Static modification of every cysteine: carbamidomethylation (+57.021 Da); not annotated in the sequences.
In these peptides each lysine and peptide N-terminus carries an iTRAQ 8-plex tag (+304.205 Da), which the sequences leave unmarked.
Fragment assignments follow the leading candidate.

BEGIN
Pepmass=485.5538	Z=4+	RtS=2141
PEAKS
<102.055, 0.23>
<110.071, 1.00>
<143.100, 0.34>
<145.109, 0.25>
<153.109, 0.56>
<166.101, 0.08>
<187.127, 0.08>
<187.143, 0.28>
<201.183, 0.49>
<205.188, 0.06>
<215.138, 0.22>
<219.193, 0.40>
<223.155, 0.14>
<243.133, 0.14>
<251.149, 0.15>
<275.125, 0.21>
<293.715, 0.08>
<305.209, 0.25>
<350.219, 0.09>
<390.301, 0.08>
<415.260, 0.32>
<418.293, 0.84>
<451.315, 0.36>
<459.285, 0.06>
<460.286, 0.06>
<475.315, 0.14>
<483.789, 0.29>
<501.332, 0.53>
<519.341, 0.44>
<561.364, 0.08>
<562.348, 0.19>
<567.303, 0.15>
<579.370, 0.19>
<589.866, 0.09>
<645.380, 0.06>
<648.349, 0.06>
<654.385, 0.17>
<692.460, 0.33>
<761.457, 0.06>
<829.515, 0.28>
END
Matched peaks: 102.055 -> imm. E; 110.071 -> imm. H; 187.143 -> internal TI-CO; 215.138 -> internal TI; 223.155 -> internal HI-CO; 243.133 -> internal IE; 251.149 -> internal HI; 275.125 -> internal HH; 305.209 -> tag ion; 390.301 -> a1; 415.260 -> y4++; 418.293 -> b1; 451.315 -> y1; 483.789 -> y5++; 501.332 -> b2-H2O; 519.341 -> b2; 561.364 -> y2-H2O; 562.348 -> y2-NH3; 579.370 -> y2; 589.866 -> y7++; 645.380 -> y8-H2O++; 654.385 -> y8++; 692.460 -> y3; 761.457 -> b4; 829.515 -> y4
Likeliest peptide: LTIELVHHIQK
Confidence: 99%
Also possible: none close
Modifications: only the fixed ones | Elemental formula: C75[13C]14H151N23[15N]2O22 | Calculated monoisotopic mass: 1938.1876 Da | Precursor error: -0.8 ppm | Bonds covered: 9 of 10 | From protein: Antiviral effector Mx3 (K9JYG6) | Species: Ctenopharyngodon idella | Precursor neutral mass: 1938.186 Da | Residues whose order the peaks leave open: L5-V6

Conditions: Peptides were generated by digestion with trypsin. Measurements were performed with Q Exactive as the instrument.